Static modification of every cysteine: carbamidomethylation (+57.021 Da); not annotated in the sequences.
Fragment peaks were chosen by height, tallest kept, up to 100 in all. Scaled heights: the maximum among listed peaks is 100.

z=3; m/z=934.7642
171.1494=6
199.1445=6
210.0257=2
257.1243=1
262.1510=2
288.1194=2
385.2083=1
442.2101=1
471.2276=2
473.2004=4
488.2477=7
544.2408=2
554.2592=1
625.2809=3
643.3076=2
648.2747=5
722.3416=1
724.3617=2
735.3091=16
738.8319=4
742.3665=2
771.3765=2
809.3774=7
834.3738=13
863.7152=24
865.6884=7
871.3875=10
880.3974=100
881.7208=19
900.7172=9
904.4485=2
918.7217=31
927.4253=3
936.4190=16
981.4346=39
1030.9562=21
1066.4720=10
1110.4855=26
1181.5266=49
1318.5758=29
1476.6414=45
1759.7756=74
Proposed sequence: VVADTGQAVSDPWGTHAEFVSCPESR
P(correct): 99%
Protein: Enoyl reductase (ER) domain-containing protein (CHLRE_06g297400v5, A0A2K3DQP6)
Protein positions: 87-112
Observed mass: 2801.271 Da
Residues the ladder does not order: A3-D4, T5-Q7, V9-D11, P12-W13, G14-T15, P23-E24, S25-R26
Interpreted peaks: 171.15 a2+; 199.14 b2+; 257.12 int. GQA; 262.15 y2+; 288.12 int. ADT; 385.21 b4+; 442.21 int. PWGT; 471.23 y4-NH3+; 488.25 y4+; 648.27 y5+; 724.36 b8-H2O+; 735.31 y6+; 738.83 y13++; 742.37 b8+; 834.37 y7+; 871.39 y15-H2O++; 880.40 y15++; 981.43 y8+; 1030.96 y18++; 1066.47 y19++; 1110.49 y9+; 1181.53 y10+; 1318.58 y11+; 1476.64 y13+; 1759.78 y15+

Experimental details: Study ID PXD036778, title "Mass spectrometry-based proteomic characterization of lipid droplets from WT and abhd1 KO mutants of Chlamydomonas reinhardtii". The origin of the sample is Chlamydomonas reinhardtii. Recorded for this sample: material: isolated lipid droplets; treatment: nitrogen starvation; genotype: abhd1-1 knockout. Proteins were subjected to digestion with trypsin. Run on Q Exactive HF.